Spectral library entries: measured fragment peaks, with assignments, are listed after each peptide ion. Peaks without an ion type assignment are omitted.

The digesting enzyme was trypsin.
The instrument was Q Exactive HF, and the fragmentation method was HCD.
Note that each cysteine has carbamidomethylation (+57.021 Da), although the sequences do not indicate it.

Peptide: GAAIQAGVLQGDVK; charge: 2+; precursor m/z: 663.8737
{157.133, 36.4%} internal AI-CO
{158.092, 11.9%} internal QG-CO
{185.128, 18.2%} internal AI
{186.087, 9.0%} internal QG
{200.103, 100.0%} b3
{228.134, 22.4%} internal AGV
{242.150, 35.7%} internal IQ
{246.181, 32.6%} y2
{257.124, 11.3%} internal QAG
{285.191, 28.2%} a4
{301.114, 16.0%} internal QGD
{313.187, 23.1%} b4
{341.218, 7.1%} internal VLQ
{356.192, 7.0%} internal QAGV
{414.197, 13.7%} internal LQGD
{418.230, 29.3%} y4
{498.777, 10.8%} y10-H2O²⁺
{528.281, 9.0%} y5-H2O
{529.264, 14.7%} y5-NH3
{546.289, 23.3%} y5
{659.372, 39.8%} y6
{758.445, 8.2%} y7
{815.462, 49.8%} y8
{886.500, 59.5%} y9
{997.532, 39.3%} y10-NH3
{1014.559, 25.6%} y10
Posterior probability: 0.99